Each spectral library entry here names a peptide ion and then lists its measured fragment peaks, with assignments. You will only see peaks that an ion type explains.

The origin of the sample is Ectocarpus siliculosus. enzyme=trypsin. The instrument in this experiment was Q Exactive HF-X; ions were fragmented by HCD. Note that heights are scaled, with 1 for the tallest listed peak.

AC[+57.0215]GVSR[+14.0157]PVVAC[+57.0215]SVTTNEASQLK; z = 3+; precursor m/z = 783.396
204.081=0.10 a2
232.076=0.34 b2
260.198=0.10 y2
289.098=0.13 b3
475.289=0.20 y4
546.324=0.20 y5
675.369=0.15 y6
789.416=0.31 y7
890.461=0.43 y8
981.015=0.13 y18²⁺
991.508=1.00 y9
1059.060=0.34 y20²⁺
1090.575=0.22 y10
1171.581=0.13 b11
1177.608=0.25 y11
1240.604=0.11 b12-H2O
1258.603=0.12 b12
1357.675=0.09 b13
Assignment confidence: 0.99

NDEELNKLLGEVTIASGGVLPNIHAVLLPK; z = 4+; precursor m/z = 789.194
226.155=0.10 y2-H2O
230.077=0.17 b2
244.165=0.65 y2
273.121=0.05 internal-ASGG
300.155=0.05 internal-LGE
301.150=0.21 internal-SGGV
357.251=0.09 y3
359.120=0.09 b3
387.185=0.05 internal-GEVT
470.331=0.06 y4
485.272=0.12 internal-ELNK
488.162=0.11 b4
551.344=0.41 y10²⁺
601.246=0.10 b5
607.883=0.24 y11²⁺
628.307=0.17 b11²⁺
677.849=0.08 b12²⁺
685.930=0.08 y13²⁺
714.444=0.18 y14²⁺
719.362=0.25 b13-H2O²⁺
728.365=0.16 b13²⁺
757.956=0.26 y15²⁺
775.912=0.05 b14-H2O²⁺
777.499=0.14 y7
784.963=0.05 y16-NH3²⁺
793.477=0.27 y16²⁺
843.383=0.08 b7
850.009=0.07 y17²⁺
900.527=0.08 y18²⁺
956.470=0.20 b8
1004.616=0.06 y9
1069.550=0.27 b9
1101.679=1.00 y10
1126.565=0.10 b10
1214.769=0.16 y11
1255.615=0.21 b11
1437.707=0.11 b13-H2O
Assignment confidence: 0.99

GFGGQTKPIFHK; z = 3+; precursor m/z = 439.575
101.072=0.21 imm(Q)
110.072=0.41 imm(H)
120.081=0.85 imm(F)
129.103=0.48 y1-H2O
130.087=0.12 y1-NH3
147.113=0.18 y1
177.103=1.00 a2
205.098=0.10 b2
243.108=0.08 internal-GGQ
266.161=0.06 y2-H2O
284.172=0.11 y2
344.157=0.09 internal-GGQT
429.187=0.05 b5-H2O
431.246=0.05 y3
528.308=0.05 y9²⁺
547.810=0.08 y10-H2O²⁺
556.815=0.30 y10²⁺
641.379=0.17 y5
870.517=0.05 y7
Assignment confidence: 0.99